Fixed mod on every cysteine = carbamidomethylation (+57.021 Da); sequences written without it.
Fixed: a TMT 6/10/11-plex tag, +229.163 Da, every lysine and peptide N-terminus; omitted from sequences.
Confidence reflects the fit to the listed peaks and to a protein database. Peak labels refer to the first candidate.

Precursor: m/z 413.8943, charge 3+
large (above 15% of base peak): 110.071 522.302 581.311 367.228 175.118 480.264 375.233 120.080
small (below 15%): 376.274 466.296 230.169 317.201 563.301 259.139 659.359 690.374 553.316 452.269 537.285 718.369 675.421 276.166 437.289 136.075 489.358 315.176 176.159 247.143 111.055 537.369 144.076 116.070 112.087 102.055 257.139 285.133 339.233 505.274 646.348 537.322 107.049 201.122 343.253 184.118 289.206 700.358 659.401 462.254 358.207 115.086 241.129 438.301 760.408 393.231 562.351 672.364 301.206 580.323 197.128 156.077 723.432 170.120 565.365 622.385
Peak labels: 110.071 [imm H]; 112.087 [imm R-NH3]; 120.080 [imm F]; 136.075 [imm Y]; 175.118 [y1]; 201.122 [VT internal]; 230.169 [cleaved tag]; 247.143 [FV internal]; 257.139 [HF-CO internal]; 259.139 [y2-NH3]; 276.166 [y2]; 285.133 [HF internal]; 289.206 [a1]; 317.201 [b1]; 358.207 [y3-NH3]; 375.233 [y3]; 452.269 [a2]; 462.254 [b2-H2O]; 480.264 [b2]; 505.274 [y4-NH3]; 522.302 [y4]; 553.316 [a3]; 563.301 [b3-H2O]; 581.311 [b3]; 659.359 [y5]; 690.374 [a4]; 700.358 [b4-H2O]; 718.369 [b4]; 760.408 [y6]
Possible peptides: {"SYTHFVTR": "confident, 99%"}
Modifications: only the fixed ones
Formula: C54[13C]4H87N14[15N]O15
Calculated monoisotopic mass: 1238.6611 Da
Precursor mass error: +0.0 ppm
Backbone bonds with an ion: 7 of 7
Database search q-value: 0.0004
From protein: Small ribosomal subunit protein uS10m (NEMVEDRAFT_v1g137996, A7SYK3)
Measured neutral mass: 1238.661 Da

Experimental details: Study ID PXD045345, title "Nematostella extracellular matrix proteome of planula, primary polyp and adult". Taxonomy: Nematostella vectensis. The sample: material: decellularized mesoglea (extracellular matrix). Digest: trypsin. Source instrument: Q Exactive.